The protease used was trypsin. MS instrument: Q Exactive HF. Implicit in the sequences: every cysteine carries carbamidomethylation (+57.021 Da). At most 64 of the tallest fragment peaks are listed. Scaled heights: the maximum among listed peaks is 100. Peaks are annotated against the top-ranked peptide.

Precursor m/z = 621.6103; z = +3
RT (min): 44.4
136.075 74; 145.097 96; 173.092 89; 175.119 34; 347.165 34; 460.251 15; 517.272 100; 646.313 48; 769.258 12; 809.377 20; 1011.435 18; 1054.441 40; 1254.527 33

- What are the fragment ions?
  immonium Y (136.08), a2 (145.10), b2 (173.09), y1 (175.12), y3 (347.17), y4 (460.25), y5 (517.27), y6 (646.31), y7 (809.38), y9 (1011.44), b10 (1054.44), y11 (1254.53)

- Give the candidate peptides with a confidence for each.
  TALADHDQSDYEGLGDR
Confidence in the match: near certain, 99%

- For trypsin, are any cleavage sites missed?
  There are none.

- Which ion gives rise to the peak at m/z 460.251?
  The signal at m/z 460.251 corresponds to y4, namely the last 4 residues (LGDR), charge 1+.